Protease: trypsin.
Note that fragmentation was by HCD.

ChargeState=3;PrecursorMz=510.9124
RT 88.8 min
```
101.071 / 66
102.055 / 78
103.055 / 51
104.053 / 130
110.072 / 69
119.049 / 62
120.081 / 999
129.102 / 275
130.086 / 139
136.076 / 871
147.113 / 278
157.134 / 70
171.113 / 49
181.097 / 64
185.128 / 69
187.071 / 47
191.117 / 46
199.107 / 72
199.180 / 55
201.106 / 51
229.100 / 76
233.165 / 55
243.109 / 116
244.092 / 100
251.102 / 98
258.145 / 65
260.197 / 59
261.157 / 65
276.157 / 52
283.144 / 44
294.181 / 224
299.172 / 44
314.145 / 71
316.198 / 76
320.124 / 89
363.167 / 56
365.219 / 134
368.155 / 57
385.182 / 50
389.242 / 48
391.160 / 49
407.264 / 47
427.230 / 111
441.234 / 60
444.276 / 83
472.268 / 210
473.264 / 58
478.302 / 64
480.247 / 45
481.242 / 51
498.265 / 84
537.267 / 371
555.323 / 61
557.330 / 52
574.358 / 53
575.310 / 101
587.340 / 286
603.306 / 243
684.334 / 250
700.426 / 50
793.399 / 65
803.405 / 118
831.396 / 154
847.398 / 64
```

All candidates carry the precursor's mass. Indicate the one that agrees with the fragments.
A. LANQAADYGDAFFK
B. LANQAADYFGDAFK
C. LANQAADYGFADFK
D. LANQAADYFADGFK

B (LANQAADYFGDAFK). Matched fragment ions of the b and y series: 8 for A, 11 for B, 9 for C and 9 for D.

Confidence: 0.99
Labelled peaks: y1 at 147.113; y2 at 294.181; y3 at 365.219; y4 at 480.247; y5 at 537.267; b2 at 185.128; b3 at 299.172; b4 at 427.230; b5 at 498.265; b7 at 684.334; b8 at 847.398; y1-H2O at 129.102; y1-NH3 at 130.086; b5-NH3 at 481.242; a2 at 157.134; int. AD at 187.071; int. NQ at 243.109; int. GDA at 244.092; int. ANQ at 314.145; int. FGD at 320.124; int. ANQA at 385.182; int. FGDA at 391.160; Q immonium at 101.071; F immonium at 120.081; Y immonium at 136.076